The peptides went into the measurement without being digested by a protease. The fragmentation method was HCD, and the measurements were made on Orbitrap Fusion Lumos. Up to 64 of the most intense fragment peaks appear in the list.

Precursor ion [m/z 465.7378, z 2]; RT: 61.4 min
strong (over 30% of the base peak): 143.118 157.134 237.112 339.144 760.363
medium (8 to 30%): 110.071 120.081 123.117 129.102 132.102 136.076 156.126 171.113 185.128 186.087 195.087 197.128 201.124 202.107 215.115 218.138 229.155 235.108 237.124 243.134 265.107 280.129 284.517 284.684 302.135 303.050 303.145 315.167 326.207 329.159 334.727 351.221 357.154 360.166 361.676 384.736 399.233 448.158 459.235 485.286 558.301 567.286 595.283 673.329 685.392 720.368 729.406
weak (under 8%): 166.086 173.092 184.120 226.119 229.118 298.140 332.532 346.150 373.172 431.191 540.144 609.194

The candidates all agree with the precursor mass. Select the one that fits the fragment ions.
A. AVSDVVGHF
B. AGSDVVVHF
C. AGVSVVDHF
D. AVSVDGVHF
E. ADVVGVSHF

Best fit: A

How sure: near certain
Peak labels:
166.086 → y1
303.145 → y2
360.166 → y3
459.235 → y4
558.301 → y5
673.329 → y6
760.363 → y7
171.113 → b2
373.172 → b4
143.118 → a2
302.135 → int VSD
110.071 → immonium H
120.081 → immonium F